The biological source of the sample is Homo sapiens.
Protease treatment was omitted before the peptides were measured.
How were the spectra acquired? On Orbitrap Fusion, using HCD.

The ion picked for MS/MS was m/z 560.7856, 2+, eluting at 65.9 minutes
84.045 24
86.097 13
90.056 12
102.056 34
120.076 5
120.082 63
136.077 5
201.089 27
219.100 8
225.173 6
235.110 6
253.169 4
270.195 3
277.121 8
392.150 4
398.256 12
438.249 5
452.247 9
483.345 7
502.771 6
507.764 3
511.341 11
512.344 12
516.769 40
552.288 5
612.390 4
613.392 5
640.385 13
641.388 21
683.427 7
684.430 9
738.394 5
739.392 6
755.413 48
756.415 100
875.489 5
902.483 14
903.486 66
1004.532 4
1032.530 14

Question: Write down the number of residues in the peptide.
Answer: Number of residues: 9.

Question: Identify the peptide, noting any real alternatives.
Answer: RLQIEDFEA (0.99)

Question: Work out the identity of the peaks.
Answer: 84.045 imm(E-H2O); 86.097 imm(L/I); 90.056 y1; 102.056 imm(E); 120.082 imm(F); 201.089 y2-H2O; 219.100 y2; 253.169 b2-NH3; 270.195 b2; 392.150 internal-EDF; 398.256 b3; 483.345 a4; 511.341 b4; 612.390 a5; 640.385 b5; 755.413 b6; 902.483 b7